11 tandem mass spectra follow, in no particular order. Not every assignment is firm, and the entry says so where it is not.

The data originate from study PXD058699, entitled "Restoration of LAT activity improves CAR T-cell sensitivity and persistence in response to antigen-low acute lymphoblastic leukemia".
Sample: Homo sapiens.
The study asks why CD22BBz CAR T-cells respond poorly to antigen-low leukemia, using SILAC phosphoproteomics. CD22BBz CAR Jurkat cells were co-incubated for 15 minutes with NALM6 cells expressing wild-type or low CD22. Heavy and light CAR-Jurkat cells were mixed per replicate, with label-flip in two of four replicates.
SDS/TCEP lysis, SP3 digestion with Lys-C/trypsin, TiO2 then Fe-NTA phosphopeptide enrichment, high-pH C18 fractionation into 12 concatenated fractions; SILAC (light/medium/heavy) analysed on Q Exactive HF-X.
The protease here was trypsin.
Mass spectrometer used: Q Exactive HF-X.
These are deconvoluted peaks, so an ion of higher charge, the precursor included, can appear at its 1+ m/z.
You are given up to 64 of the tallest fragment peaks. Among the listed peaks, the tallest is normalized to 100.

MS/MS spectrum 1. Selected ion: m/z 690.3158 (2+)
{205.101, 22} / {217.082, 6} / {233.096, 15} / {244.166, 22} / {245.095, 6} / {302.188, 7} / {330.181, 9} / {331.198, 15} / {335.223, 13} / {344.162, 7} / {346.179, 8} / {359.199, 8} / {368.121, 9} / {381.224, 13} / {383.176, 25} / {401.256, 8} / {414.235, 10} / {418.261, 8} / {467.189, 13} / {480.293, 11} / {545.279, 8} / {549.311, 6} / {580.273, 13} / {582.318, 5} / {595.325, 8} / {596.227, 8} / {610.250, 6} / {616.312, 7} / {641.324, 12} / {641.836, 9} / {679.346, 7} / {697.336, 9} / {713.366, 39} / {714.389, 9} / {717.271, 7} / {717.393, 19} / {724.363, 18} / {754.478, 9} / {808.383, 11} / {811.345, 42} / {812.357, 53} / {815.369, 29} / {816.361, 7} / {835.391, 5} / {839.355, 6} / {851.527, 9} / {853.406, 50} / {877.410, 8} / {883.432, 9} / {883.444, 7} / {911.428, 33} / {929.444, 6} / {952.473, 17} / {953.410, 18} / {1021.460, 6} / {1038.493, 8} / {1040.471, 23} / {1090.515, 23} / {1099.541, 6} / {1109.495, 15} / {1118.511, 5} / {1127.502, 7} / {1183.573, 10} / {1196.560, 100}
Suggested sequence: IS(ph)FVEEDVHPK
ID confidence: 99%
Cleavages seen: 8 of 10; Protein: Protein ELYS (AHCTF1, Q8WYP5); Residues: 1231-1241
Peak identities: 244.166 (y2), 381.224 (y3), 480.293 (y4), 595.325 (y5), 724.363 (y6), 853.406 (y7), 952.473 (y8), 1099.541 (y9), 835.391 (y7-H2O), 330.181 (b3-H3PO4), 1038.493 (b9-H3PO4), 641.324 (p-H3PO4(2+))

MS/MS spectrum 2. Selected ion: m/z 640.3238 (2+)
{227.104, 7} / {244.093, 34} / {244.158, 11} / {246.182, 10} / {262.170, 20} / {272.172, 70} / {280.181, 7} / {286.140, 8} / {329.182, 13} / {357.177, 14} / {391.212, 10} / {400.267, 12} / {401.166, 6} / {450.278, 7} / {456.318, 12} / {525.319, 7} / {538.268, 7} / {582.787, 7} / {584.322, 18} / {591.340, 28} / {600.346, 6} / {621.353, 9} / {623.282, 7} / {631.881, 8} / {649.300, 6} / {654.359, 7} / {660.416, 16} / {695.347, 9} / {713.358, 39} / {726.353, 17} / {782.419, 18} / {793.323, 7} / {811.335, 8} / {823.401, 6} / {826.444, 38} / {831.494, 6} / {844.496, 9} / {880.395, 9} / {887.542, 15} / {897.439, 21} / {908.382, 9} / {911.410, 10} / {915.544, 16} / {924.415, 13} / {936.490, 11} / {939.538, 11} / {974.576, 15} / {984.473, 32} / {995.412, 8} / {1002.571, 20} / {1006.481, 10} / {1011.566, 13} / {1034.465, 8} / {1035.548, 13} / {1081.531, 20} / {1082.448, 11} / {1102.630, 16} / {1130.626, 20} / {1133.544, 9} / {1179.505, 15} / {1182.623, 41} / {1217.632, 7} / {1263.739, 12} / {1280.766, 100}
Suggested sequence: GISQDRS(ph)PLVK
ID confidence: 85%
Other candidates: GIS(ph)QDRSPLVK - 5%
Cleavages seen: 3 of 10; Protein: Rho GTPase-activating protein 21 (ARHGAP21, Q5T5U3); Residues: 610-620
Peak identities (top candidate): 246.182 (y2), 456.318 (y4), 1034.465 (b9), 1133.544 (b10), 1011.566 (y9-H3PO4), 726.353 (b7-H3PO4), 823.401 (b8-H3PO4), 936.490 (b9-H3PO4), 1035.548 (b10-H3PO4), 591.340 (p-H3PO4(2+))

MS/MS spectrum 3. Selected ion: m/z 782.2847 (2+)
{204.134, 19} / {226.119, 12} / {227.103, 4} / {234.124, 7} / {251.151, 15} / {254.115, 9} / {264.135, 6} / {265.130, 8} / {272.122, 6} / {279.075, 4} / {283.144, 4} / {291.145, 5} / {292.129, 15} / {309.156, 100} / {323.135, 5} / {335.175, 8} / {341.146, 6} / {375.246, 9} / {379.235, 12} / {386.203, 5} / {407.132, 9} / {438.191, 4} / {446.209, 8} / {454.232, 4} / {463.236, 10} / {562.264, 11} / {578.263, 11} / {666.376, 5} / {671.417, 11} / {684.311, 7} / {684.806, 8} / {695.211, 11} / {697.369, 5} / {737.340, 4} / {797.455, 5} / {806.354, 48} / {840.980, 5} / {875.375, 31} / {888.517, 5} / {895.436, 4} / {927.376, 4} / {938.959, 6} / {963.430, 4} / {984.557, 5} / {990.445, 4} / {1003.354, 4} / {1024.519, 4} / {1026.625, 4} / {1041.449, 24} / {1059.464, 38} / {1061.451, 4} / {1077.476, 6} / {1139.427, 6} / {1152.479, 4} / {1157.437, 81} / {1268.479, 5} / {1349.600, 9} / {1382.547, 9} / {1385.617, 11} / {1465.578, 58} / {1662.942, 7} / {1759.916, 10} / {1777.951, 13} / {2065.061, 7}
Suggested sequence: T(ph)PQPSS(ph)PMDQMGK
ID confidence: 99%
Cleavages seen: 8 of 12; Protein: AT-rich interactive domain-containing protein 1A (ARID1A, O14497); Residues: 377-389
Peak identities: 204.134 (y2), 335.175 (y3), 463.236 (y4), 578.263 (y5), 806.354 (y7), 1157.437 (y10), 1382.547 (y12), 279.075 (b2), 407.132 (b3), 446.209 (y4-NH3), 875.375 (y8-H3PO4), 438.191 (y8-H3PO4(2+)), 1059.464 (y10-H3PO4), 1139.427 (y10-H2O), 1268.479 (y11-NH3), 309.156 (b3-H3PO4), 1003.354 (b9-H3PO4), 226.119 (internal PQ), 695.211 (internal PSS(ph)PMD)

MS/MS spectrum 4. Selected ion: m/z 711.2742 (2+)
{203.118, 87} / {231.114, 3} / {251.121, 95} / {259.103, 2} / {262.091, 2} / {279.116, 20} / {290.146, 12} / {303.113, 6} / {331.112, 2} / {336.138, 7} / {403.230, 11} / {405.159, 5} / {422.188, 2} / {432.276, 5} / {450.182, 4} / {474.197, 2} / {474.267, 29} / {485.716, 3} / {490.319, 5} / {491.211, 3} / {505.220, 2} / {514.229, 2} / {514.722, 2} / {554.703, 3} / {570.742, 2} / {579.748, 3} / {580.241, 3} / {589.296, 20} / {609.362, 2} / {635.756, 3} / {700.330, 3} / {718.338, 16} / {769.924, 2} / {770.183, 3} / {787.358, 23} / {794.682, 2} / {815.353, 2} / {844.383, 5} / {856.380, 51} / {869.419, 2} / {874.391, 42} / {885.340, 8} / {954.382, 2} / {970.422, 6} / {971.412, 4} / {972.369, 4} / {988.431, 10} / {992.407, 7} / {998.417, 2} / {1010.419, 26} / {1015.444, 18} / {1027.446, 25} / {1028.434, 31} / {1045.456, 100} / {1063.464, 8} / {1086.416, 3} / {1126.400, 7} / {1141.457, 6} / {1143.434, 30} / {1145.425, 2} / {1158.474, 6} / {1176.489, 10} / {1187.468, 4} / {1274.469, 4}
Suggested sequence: FMGNSS(ph)EDALDR
ID confidence: 99%
Cleavages seen: 10 of 11; Protein: Sodium/hydrogen exchanger 6 (SLC9A6, Q92581); Residues: 652-663
Peak identities: 290.146 (y2), 403.230 (y3), 474.267 (y4), 589.296 (y5), 718.338 (y6), 885.340 (y7), 972.369 (y8), 1086.416 (y9), 1143.434 (y10), 1274.469 (y11), 279.116 (b2), 336.138 (b3), 450.182 (b4), 700.330 (y6-H2O), 787.358 (y7-H3PO4), 874.391 (y8-H3PO4), 988.431 (y9-H3PO4), 1045.456 (y10-H3PO4), 1126.400 (y10-NH3), 1176.489 (y11-H3PO4), 251.121 (a2), 422.188 (a4), 259.103 (internal GNS), 303.113 (internal MGN)

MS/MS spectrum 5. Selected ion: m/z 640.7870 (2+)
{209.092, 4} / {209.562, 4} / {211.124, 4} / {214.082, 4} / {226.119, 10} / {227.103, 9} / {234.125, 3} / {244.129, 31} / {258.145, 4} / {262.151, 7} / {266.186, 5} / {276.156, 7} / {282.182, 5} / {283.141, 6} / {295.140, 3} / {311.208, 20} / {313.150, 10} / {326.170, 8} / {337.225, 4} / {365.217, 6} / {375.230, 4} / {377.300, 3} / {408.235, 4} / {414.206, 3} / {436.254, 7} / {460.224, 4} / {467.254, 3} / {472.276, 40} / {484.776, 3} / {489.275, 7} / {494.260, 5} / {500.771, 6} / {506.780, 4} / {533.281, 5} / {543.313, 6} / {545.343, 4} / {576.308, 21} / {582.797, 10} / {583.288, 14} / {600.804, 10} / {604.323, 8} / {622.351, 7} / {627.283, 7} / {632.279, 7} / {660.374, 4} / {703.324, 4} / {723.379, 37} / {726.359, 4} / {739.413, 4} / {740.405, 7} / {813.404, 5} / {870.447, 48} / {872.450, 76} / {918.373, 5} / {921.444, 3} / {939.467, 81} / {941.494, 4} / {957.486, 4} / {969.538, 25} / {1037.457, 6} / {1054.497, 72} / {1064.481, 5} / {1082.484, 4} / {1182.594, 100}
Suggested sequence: KDS(ph)FFSNISR
ID confidence: 99%
Cleavages seen: 7 of 9; Protein: TBC1 domain family member 5 (TBC1D5, Q92609); Residues: 562-571
Peak identities: 262.151 (y2), 375.230 (y3), 489.275 (y4), 576.308 (y5), 723.379 (y6), 870.447 (y7), 1037.457 (y8), 244.129 (b2), 939.467 (y8-H3PO4), 1054.497 (y9-H3PO4), 226.119 (b2-H2O), 227.103 (b2-NH3), 313.150 (b3-H3PO4), 460.224 (b4-H3PO4), 921.444 (b8-H3PO4), 632.279 (p-NH3(2+))

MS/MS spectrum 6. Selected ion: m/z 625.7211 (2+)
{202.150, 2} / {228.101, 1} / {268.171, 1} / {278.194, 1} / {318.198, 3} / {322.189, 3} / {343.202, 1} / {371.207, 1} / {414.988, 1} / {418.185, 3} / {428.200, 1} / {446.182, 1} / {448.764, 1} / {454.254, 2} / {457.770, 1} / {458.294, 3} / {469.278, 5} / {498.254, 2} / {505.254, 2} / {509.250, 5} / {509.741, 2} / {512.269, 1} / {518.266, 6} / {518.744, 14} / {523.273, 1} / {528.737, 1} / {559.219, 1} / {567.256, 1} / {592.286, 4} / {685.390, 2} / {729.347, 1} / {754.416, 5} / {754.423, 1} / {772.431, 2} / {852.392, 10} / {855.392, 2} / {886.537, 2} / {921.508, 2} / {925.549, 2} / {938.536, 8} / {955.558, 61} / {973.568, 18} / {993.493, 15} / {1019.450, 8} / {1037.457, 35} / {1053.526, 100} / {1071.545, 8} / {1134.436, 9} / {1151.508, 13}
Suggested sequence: QAGS(ph)HSNS(ph)FR
ID confidence: 70%
Other candidates: QAGS(ph)HS(ph)NSFR - 20%
Protein: Receptor-type tyrosine-protein phosphatase alpha (PTPRA, P18433); Residues: 182-191
Peak identities (top candidate): 322.189 (y2), 505.254 (y4-H3PO4), 592.286 (y5-H3PO4), 729.347 (y6-H3PO4)

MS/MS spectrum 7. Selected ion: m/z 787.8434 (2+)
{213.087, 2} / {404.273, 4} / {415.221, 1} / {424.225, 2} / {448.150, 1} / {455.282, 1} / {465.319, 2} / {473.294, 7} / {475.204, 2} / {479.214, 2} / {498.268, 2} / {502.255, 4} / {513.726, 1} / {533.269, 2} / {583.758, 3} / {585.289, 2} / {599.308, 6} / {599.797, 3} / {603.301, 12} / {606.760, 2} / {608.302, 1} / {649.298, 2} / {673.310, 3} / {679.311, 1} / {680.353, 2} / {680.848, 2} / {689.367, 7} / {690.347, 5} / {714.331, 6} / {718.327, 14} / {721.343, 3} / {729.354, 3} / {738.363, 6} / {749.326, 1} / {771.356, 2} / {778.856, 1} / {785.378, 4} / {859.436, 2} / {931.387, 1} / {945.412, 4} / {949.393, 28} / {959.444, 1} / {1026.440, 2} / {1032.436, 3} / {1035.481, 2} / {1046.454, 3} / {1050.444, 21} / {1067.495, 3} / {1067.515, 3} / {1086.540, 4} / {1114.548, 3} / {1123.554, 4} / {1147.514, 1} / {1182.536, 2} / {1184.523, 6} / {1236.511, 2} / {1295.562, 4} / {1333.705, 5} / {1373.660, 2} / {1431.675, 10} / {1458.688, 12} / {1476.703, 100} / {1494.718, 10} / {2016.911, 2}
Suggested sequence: MFGGPGTAS(ph)RPSSSR
ID confidence: 55%
Other candidates: MFGGPGT(ph)ASRPSSSR - 30%
Protein: Vimentin (VIM, P08670); Residues: 14-28
Peak identities (top candidate): 533.269 (y5), 689.367 (y6), 1182.536 (y11), 415.221 (y8-H3PO4(2+)), 599.797 (y13-H3PO4(2+))

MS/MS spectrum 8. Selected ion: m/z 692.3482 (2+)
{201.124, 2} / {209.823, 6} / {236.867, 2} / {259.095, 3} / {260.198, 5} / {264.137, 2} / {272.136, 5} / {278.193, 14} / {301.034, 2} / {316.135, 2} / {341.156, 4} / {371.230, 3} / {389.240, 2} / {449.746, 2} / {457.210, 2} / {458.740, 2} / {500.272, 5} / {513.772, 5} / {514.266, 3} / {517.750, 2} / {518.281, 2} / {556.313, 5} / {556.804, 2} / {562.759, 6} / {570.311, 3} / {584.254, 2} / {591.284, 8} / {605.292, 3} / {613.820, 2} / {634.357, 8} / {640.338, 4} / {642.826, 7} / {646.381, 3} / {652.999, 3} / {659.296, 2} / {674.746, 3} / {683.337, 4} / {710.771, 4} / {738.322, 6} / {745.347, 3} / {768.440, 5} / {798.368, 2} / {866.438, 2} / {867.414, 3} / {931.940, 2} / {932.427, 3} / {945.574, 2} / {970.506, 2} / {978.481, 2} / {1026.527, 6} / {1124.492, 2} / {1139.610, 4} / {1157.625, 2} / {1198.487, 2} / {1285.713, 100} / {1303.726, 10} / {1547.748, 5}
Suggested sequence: RDS(ph)SVIKEEIK
ID confidence: 90%
Other candidates: RDSS(ph)VIKEEIK - 10%
Cleavages seen: 6 of 10; Protein: Homeobox-containing protein 1 (HMBOX1, Q6NT76); Residues: 168-178
Peak identities (top candidate): 260.198 (y2), 389.240 (y3), 518.281 (y4), 646.381 (y5), 945.574 (y8), 272.136 (b2), 738.322 (b6), 1124.492 (b9), 562.759 (b9(2+)), 371.230 (y3-H2O), 500.272 (y4-H2O), 605.292 (y10-H2O(2+)), 341.156 (b3-H3PO4), 264.137 (b5-H3PO4(2+)), 640.338 (b6-H3PO4), 768.440 (b7-H3PO4), 1026.527 (b9-H3PO4), 513.772 (b9-H3PO4(2+)), 1139.610 (b10-H3PO4), 570.311 (b10-H3PO4(2+)), 683.337 (p-H2O(2+))

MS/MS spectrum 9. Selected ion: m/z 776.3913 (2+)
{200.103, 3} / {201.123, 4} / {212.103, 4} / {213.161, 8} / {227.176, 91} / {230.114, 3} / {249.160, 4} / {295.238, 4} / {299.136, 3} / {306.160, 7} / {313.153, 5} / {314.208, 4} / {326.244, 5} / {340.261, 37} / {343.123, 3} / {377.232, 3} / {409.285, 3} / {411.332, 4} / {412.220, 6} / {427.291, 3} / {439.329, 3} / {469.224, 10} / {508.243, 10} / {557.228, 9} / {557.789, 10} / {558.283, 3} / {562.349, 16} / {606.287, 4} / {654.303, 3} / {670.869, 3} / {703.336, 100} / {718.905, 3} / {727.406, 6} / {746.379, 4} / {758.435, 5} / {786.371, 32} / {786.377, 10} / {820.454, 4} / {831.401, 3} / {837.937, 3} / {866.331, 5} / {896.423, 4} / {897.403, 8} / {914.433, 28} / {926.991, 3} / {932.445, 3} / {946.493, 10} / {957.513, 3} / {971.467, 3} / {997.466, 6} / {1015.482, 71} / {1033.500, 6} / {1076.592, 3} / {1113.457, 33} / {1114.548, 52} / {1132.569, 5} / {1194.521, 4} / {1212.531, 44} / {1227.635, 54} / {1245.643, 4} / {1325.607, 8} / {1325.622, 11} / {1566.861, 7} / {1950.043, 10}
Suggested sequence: ILIVTQT(ph)PHYMR
ID confidence: 98%
Cleavages seen: 7 of 11; Protein: La-related protein 1 (LARP1, Q6PKG0); Residues: 643-654
Peak identities: 306.160 (y2), 469.224 (y3), 606.287 (y4), 703.336 (y5), 1113.457 (y8), 557.228 (y8(2+)), 1212.531 (y9), 1325.607 (y10), 227.176 (b2), 340.261 (b3), 439.329 (b4), 786.371 (y6-H3PO4), 914.433 (y7-H3PO4), 1015.482 (y8-H3PO4), 508.243 (y8-H3PO4(2+)), 1114.548 (y9-H3PO4), 1194.521 (y9-H2O), 1227.635 (y10-H3PO4), 654.303 (y10-H2O(2+)), 670.869 (y11-H3PO4(2+)), 411.332 (a4), 727.406 (p-H3PO4(2+)), 201.123 (internal VT), 212.103 (internal TQ-H2O), 213.161 (internal IV), 230.114 (internal TQ), 314.208 (internal IVT), 326.244 (internal LIV), 427.291 (internal LIVT)

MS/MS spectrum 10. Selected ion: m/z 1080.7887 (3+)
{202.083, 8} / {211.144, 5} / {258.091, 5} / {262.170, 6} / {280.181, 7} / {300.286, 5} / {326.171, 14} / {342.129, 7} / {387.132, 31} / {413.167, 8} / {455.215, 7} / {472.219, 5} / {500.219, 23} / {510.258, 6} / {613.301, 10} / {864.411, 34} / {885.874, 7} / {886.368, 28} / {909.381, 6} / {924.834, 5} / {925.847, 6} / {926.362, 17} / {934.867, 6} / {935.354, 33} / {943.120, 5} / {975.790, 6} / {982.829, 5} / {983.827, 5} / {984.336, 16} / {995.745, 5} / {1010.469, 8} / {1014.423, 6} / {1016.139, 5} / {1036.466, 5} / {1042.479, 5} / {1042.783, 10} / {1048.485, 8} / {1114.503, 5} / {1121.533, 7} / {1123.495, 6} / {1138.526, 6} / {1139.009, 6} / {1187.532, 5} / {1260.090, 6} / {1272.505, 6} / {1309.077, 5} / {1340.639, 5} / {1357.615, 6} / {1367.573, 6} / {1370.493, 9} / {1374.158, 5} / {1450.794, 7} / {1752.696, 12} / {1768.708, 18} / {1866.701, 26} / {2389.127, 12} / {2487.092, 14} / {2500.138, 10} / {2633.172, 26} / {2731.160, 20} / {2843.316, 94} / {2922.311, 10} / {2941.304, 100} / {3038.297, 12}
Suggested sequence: NSPLDELEEGEIRSDS(ph)ETS(ph)KPQESFEK
ID confidence: 15%
Other candidates: NSPLDELEEGEIRSDSET(ph)S(ph)KPQESFEK - 10%; NSPLDELEEGEIRS(ph)DSETS(ph)KPQESFEK - 10%; NSPLDELEEGEIRS(ph)DS(ph)ETSKPQESFEK - 10%
Peak identities (top candidate): 510.258 (y4), 864.411 (y7), 1014.423 (y16(2+)), 202.083 (b2), 2487.092 (y21-H3PO4), 2731.160 (y23-H3PO4), 2941.304 (y25-H3PO4), 2633.172 (b23-H3PO4), 326.171 (internal PLD), 455.215 (internal PLDE)

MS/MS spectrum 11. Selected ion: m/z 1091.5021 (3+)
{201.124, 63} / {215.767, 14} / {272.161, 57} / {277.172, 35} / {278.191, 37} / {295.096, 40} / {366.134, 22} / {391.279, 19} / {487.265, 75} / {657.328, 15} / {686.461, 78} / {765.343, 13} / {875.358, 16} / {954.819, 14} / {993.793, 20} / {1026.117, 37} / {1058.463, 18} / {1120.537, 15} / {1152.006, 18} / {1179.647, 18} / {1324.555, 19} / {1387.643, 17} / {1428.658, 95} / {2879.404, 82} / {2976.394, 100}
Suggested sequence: TVAISDAAQLPHDYC(cam)TTPGGTLFS(ph)TTPGGTR
ID confidence: 35%
Other candidates: TVAISDAAQLPHDYC(cam)TTPGGTLFSTT(ph)PGGTR - 10%; TVAISDAAQLPHDYC(cam)TTPGGT(ph)LFSTTPGGTR - 5%; TVAISDAAQLPHDYC(cam)TTPGGTLFST(ph)TPGGTR - 5%
Peak identities (top candidate): 487.265 (y5), 1428.658 (y14), 1152.006 (y21(2+)), 201.124 (b2), 272.161 (b3)